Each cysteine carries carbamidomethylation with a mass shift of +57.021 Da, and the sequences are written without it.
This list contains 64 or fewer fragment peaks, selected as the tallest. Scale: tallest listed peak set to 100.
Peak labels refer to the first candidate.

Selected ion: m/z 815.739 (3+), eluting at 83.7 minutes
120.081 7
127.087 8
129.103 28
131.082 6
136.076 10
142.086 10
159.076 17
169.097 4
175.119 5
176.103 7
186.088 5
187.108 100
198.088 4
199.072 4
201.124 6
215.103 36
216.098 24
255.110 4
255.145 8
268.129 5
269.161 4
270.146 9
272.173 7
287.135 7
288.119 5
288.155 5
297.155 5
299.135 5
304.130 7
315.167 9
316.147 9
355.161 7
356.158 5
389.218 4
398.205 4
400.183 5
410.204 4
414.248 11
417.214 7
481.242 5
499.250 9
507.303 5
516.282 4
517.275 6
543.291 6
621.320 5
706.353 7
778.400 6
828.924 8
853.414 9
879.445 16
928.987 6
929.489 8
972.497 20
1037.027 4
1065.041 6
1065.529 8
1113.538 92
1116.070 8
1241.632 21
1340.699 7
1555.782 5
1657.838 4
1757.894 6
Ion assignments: 175.119 y1 | 272.173 y2 | 414.248 y4 | 543.291 y5 | 706.353 y6 | 853.414 y7 | 1113.538 y9 | 1241.632 y10 | 621.320 y10++ | 1340.699 y11 | 1555.782 y14 | 778.400 y14++ | 828.924 y15++ | 1757.894 y16 | 879.445 y16++ | 928.987 y17++ | 972.497 y18++ | 1065.041 y20++ | 215.103 b2 | 316.147 b3 | 255.145 y2-NH3 | 355.161 b4-H2O | 187.108 a2 | 288.155 a3 | 131.082 internal TG-CO | 159.076 internal TG | 169.097 internal AP | 186.088 internal GQ | 198.088 internal QS-H2O | 201.124 internal VT | 216.098 internal QS | 287.135 internal TGQ | 297.155 internal QSV-H2O | 315.167 internal QSV | 389.218 internal KPY | 120.081 imm F | 136.076 imm Y | 929.489 y17++ isotope
Ranking: {"DVTGQSVTTGGTVKPYFYEAAPR via the M+1 peak": "weak", "DVTGQ[Deamidated]SVTTGGTVKPYFYEAAPR": "very weak"}

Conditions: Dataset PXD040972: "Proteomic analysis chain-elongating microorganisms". Recorded for this sample: organism: Clostridium kluyveri-dominated enrichment culture; material: cell pellet; medium: mineral medium. Protease: trypsin. Peptides were fragmented with HCD and the spectra were recorded on Q Exactive.